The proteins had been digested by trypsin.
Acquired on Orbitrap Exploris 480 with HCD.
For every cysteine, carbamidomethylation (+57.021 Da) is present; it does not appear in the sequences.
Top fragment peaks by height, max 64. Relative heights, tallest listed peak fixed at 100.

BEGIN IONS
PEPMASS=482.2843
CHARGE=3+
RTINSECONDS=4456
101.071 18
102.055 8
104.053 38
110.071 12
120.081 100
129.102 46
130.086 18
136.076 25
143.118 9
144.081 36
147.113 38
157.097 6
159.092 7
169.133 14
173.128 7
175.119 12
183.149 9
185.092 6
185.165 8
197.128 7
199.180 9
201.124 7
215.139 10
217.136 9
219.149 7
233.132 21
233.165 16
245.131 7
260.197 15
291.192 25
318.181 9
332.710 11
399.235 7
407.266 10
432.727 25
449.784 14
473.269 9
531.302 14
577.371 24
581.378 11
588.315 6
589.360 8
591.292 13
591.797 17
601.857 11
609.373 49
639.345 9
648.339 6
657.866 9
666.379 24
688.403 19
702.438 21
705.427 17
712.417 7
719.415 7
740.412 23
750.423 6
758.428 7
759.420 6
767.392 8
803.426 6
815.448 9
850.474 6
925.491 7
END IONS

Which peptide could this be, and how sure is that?
LERPLMQGLFIK
Match probability: 99%

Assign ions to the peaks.
imm Q at 101.07, imm E at 102.06, imm M at 104.05, imm F at 120.08, y1-H2O at 129.10, y1-NH3 at 130.09, y1 at 147.11, a2 at 215.14, internal-LM-CO at 217.14, internal-LM at 245.13, y2 at 260.20, internal-GLF at 318.18, b3 at 399.24, y3 at 407.27, y5 at 577.37, a5 at 581.38, y10++ at 601.86, b5 at 609.37, y11-NH3++ at 657.87, y11++ at 666.38, y6-NH3 at 688.40, y6 at 705.43, a6 at 712.42, b6 at 740.41, b8 at 925.49